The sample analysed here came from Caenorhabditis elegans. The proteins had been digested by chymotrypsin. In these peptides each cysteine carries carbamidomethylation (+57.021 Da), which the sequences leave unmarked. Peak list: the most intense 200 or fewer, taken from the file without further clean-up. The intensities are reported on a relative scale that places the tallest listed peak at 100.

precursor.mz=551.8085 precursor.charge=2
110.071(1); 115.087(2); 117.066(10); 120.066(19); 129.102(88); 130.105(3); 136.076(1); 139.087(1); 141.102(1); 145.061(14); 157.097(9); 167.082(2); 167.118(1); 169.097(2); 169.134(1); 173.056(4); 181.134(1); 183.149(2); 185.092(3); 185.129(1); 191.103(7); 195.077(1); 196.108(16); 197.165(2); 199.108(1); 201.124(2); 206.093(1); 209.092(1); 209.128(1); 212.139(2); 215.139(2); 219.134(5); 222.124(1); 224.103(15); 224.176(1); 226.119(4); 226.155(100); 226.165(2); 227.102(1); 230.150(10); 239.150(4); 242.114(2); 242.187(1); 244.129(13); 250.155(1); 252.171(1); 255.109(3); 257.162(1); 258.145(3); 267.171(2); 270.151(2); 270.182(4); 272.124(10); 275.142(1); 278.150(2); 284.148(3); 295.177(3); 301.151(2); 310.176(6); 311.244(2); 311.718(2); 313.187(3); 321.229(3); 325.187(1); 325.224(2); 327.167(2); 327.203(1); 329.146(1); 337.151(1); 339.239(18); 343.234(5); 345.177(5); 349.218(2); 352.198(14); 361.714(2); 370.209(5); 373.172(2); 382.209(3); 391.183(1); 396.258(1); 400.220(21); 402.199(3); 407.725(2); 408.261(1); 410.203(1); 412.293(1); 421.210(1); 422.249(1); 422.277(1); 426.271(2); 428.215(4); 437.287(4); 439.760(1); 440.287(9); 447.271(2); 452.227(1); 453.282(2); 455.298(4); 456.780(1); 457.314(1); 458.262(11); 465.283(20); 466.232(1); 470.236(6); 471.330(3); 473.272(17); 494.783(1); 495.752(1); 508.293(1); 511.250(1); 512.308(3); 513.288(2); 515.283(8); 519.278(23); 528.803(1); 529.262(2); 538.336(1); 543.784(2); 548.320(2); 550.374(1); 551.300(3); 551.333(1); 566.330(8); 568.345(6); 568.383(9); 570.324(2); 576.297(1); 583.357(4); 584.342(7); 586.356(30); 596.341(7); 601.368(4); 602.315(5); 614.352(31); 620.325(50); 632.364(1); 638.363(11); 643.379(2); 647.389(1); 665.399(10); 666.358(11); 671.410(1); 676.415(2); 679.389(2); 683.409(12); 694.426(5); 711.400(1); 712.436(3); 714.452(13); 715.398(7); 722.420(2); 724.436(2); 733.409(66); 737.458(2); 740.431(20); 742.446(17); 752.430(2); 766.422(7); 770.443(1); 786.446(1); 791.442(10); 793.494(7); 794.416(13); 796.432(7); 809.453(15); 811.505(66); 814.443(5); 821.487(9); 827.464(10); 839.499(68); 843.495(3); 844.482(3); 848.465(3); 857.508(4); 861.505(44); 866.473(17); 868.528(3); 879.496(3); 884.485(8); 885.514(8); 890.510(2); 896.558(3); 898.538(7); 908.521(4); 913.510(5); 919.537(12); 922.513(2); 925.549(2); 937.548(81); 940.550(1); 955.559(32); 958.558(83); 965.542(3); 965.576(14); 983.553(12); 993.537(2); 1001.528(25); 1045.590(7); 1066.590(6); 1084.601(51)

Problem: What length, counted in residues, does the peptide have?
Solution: Residues: 11.

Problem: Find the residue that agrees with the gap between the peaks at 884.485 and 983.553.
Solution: The spacing comes out at 99.068. That corresponds to valine (V), residue mass 99.068.

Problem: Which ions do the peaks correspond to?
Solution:
a2 117.066
y1 120.066
b2 145.061
y2-H2O 201.124
y2 219.134
b3-H2O 224.103
b3 242.114
y3-H2O 258.145
int(DGV) 272.124
int(SPK-H2O) 295.177
int(KDG) 301.151
int(SPK) 313.187
int(KIT-H2O) 325.224
int(TKD-H2O) 327.167
int(PKI) 339.239
int(KIT) 343.234
int(TKD) 345.177
b4-H2O 352.198
b4 370.209
y4-H2O 373.172
y4 391.183
int(KDGV) 400.220
int(TKDG) 402.199
y8-H2O^2+ 422.249
int(SPKI) 426.271
int(PKIT) 440.287
int(ITKD) 458.262
b5-H2O 465.283
int(KITK) 471.330
y5 519.278
b6-H2O 566.330
int(PKITK) 568.383
b6 584.342
y6-H2O 602.315
y6 620.325
int(PKITKD) 683.409
b7-H2O 694.426
b7 712.436
y7-H2O 715.398
y7 733.409
b8-H2O 809.453
b8 827.464
y8-H2O 843.495
y8-NH3 844.482
y8 861.505
b9-H2O 866.473
b9 884.485
y9-H2O 940.550
a10 955.559
y9 958.558
b10-H2O 965.542
b10 983.553
y10 1045.590

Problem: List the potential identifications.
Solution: GSPKITKDGVT (secure)

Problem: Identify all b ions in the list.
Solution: b2, b3, b4, b6, b7, b8, b9 and b10.

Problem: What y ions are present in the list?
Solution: y1, y2, y4, y5, y6, y7, y8, y9 and y10.